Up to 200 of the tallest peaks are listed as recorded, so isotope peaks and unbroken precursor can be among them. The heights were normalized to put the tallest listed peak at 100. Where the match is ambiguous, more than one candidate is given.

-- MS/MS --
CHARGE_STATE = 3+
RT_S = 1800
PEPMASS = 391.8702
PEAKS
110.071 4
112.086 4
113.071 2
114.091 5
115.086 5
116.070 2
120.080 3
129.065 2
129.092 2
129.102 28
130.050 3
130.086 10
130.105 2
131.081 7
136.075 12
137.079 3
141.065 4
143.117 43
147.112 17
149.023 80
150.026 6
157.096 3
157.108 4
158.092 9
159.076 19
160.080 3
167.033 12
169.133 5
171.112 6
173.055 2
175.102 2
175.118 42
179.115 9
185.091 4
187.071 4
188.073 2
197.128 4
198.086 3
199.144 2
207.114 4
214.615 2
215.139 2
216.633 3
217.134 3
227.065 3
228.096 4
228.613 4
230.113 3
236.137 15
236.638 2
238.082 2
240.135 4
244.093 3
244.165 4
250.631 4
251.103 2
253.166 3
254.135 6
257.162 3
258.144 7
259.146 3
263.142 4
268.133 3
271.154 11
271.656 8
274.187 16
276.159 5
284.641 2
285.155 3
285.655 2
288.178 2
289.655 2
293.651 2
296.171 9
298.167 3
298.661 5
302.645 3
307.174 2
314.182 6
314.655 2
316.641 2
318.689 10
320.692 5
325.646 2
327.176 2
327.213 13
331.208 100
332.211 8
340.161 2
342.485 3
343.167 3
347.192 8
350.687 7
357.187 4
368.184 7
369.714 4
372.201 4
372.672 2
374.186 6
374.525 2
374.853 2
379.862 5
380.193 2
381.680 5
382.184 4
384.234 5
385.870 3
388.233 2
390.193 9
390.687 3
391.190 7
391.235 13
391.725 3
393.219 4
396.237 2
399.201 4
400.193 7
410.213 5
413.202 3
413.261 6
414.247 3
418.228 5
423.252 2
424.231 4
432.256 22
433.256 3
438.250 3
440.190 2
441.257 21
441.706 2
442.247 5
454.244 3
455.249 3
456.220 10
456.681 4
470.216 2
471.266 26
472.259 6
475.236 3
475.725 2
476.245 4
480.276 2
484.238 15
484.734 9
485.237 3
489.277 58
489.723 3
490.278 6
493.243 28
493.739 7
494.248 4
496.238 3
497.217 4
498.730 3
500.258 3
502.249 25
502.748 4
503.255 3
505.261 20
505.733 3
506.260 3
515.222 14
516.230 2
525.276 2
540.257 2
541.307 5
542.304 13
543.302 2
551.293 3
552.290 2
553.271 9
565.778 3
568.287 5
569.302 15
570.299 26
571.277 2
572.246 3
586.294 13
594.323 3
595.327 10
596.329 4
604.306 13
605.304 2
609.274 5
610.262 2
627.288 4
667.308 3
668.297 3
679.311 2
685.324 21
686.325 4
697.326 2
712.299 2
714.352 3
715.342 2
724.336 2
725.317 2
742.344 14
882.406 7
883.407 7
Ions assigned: 175.118 -> y1 +R, 274.187 -> y2 +V, 331.208 -> y3 +G, 432.256 -> y4 +T, 216.633 -> y4++, 489.277 -> y5 +G, 604.306 -> y6 +D, 502.249 -> y9++ +RNE, 171.112 -> b2 +GL, 327.213 -> b3 +R, 441.257 -> b4 +N, 570.299 -> b5 +E, 685.324 -> b6 +D, 343.167 -> b6++, 742.344 -> b7 +G, 157.108 -> y1-H2O, 158.092 -> y1-NH3, 257.162 -> y2-NH3, 314.182 -> y3-NH3, 414.247 -> y4-H2O, 471.266 -> y5-H2O, 236.137 -> y5-H2O++, 586.294 -> y6-H2O, 293.651 -> y6-H2O++, 715.342 -> y7-H2O, 493.243 -> y9-H2O++, 424.231 -> b4-NH3, 553.271 -> b5-NH3, 667.308 -> b6-H2O, 668.297 -> b6-NH3, 724.336 -> b7-H2O, 725.317 -> b7-NH3, 882.406 -> b9-H2O, 441.706 -> b9-H2O++, 143.117 -> a2, 413.261 -> a4, 542.304 -> a5, 714.352 -> a7, 385.870 -> prec-H2O+++, 129.102 -> internal-GV-CO, 131.081 -> internal-GT-CO, 141.065 -> internal-GT-H2O, 157.096 -> internal-GV, 159.076 -> internal-GT, 173.055 -> internal-DG, 240.135 -> internal-TGV-H2O, 244.093 -> internal-NE, 258.144 -> internal-TGV, 382.184 -> internal-RNE-H2O, 384.234 -> internal-LRN, 400.193 -> internal-RNE, 515.222 -> internal-RNED, 112.086 -> imm(R-NH3), 130.105 -> internal-GV-CO M+1, 160.080 -> internal-GT M+1, 236.638 -> y5-H2O++ M+1, 259.146 -> internal-TGV M+1, 332.211 -> y3 M+1, 433.256 -> y4 M+1, 490.278 -> y5 M+1, 502.748 -> y9++ M+1, 516.230 -> internal-RNED M+1, 605.304 -> y6 M+1, 686.325 -> b6 M+1, 883.407 -> b9-H2O M+1
First choice: GLRNEDGTGVR [confident]
Calculated mass: 1172.5898 Da | Error: -0.9 ppm | Intensity explained: 53% | Bond coverage: 9 of 10 | Neutral mass: 1172.589 Da | Order not fixed by the main ion series: G1-L2

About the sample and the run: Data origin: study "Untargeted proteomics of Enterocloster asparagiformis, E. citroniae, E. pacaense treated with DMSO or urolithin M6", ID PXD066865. Sample conditions: material: cell lysate; treatment: vehicle (DMSO); time: 4 h. Digest: trypsin. For these measurements the instrument was Orbitrap Fusion.